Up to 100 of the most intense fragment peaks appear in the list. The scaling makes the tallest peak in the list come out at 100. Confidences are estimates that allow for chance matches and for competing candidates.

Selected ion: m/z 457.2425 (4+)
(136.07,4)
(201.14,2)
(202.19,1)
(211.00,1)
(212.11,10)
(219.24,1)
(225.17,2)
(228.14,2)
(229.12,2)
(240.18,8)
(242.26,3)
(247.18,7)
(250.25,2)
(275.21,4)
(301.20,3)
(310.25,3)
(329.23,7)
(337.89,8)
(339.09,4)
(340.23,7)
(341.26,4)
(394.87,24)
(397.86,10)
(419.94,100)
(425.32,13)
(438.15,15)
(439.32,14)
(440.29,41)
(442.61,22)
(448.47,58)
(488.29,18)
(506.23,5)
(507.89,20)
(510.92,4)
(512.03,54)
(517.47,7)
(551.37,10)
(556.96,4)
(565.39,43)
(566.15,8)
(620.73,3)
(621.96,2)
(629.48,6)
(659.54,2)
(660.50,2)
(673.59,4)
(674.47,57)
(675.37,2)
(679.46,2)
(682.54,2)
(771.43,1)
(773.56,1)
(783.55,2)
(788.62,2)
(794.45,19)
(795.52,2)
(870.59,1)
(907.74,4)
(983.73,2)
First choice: EYYLKDIINHLNYK
Est. probability: 0.99
Elemental formula: C86H128N20O24; Error: -0.1 ppm; Explained intensity: 57%; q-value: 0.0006; Protein match: Transcriptional regulator SarA (sarA, A6QES8); Location: 50-63; Taxon: Staphylococcus aureus; Stretches of unproven order: E1-Y2, Y3-L4, H10-N12, Y13-K14
Fragment ions: {"Y immonium": 136.07, "b2-H2O": 275.21, "y2": 310.25, "y5 2+": 337.89, "y6 2+": 394.87, "b6-H2O 2+": 397.86, "y10 3+": 419.94, "b3-H2O": 438.15, "y8 2+": 507.89, "y12 3+": 512.03, "b4-H2O": 551.37, "y9 2+": 565.39, "y10 2+": 629.48, "y5": 674.47, "y5 iso1": 675.37, "b6-H2O": 794.45, "b6-H2O iso1": 795.52}

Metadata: The sample was sourced from Staphylococcus aureus subsp. aureus str. Newman. Sample details: strain: Newman; material: cells; medium: chemically defined medium without methionine; treatment: methionine addition after methionine deprivation; dose: 10 mM methionine. Peptides were generated by digestion with trypsin. MS2 resolution: low (0.5 m/z tolerance).